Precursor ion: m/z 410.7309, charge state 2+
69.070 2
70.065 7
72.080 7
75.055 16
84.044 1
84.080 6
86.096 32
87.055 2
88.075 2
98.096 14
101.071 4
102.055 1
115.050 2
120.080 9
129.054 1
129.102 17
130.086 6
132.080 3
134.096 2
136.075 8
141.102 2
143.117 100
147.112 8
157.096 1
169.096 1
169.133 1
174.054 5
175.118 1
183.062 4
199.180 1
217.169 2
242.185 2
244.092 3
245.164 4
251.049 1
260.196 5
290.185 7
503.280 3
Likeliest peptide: [+57.0215]-IFGGEIK
ID confidence: low, 50%
Observed mass: 819.447 Da
Matched peaks: 84.044 [E-H2O immonium], 84.080 [K-NH3 immonium], 86.096 [L/I immonium], 87.055 [internal GG-CO], 102.055 [E immonium], 115.050 [internal GG], 120.080 [F immonium], 129.102 [y1-H2O], 130.086 [y1-NH3], 143.117 [a1], 147.112 [y1], 242.185 [y2-H2O], 244.092 [internal GGE], 260.196 [y2], 290.185 [a2], 503.280 [y5]

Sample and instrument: Digestion enzyme: trypsin. Ion dissociation was performed by HCD.